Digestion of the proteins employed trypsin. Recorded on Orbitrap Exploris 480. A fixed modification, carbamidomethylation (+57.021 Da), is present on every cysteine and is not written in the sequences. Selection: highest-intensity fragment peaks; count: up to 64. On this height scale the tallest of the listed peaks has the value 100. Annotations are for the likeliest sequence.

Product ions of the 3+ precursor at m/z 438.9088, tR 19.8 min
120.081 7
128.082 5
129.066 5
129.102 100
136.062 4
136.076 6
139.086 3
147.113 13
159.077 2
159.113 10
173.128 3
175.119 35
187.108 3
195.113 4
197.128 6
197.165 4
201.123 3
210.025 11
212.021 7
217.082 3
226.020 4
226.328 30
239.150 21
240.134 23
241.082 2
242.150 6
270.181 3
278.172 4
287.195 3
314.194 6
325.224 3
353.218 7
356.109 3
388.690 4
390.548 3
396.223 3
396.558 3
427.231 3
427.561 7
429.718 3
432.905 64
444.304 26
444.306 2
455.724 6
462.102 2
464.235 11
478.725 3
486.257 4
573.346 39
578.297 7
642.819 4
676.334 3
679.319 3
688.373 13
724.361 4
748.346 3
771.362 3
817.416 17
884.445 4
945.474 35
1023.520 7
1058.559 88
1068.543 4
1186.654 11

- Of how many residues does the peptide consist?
  The peptide has 10 residues.

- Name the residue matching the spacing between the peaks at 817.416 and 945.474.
  With a residue mass of 128.059, glutamine (Q) matches the gap of 128.058.

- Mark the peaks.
  175.12 -> y1 +R | 444.30 -> y3 +IR | 573.35 -> y4 +E | 688.37 -> y5 +D | 817.42 -> y6 +E | 945.47 -> y7 +Q | 1058.56 -> y8 +L | 1186.65 -> y9 +K | 396.22 -> y9^3+ | 314.19 -> y2-NH3 | 278.17 -> y4-H2O^2+ | 464.24 -> y7-H2O^2+ | 239.15 -> b2-H2O | 240.13 -> b2-NH3 | 120.08 -> b2-H2O^2+ | 353.22 -> b3-NH3 | 724.36 -> b6-H2O | 432.91 -> precursor-H2O^3+ | 242.15 -> internal LQ | 396.56 -> y9^3+ isotope

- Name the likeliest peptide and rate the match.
  QKLQEDEIRR
Confidence in the match: confident, 99%